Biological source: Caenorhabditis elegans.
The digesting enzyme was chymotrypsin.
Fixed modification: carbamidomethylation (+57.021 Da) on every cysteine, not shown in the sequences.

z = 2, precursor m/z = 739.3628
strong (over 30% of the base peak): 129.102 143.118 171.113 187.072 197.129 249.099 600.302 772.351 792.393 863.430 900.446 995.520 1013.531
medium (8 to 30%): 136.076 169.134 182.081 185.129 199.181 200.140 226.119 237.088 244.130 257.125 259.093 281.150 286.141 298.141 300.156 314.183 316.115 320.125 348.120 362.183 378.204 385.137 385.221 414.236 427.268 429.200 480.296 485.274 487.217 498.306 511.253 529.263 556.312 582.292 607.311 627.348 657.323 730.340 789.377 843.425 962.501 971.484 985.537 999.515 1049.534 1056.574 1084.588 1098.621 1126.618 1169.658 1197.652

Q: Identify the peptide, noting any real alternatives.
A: IGEESVAGGAKIEW(+31.99) - 0.90

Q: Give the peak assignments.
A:
a2: 143.118
b2: 171.113
y1: 237.088
internal-AGGA: 257.125
b3: 300.156
internal-GGAK: 314.183
internal-GEE: 316.115
y2-H2O: 348.120
b4: 429.200
y4: 607.311
y7: 792.393
y8: 863.430
y9: 962.501
b11: 999.515
y10: 1049.534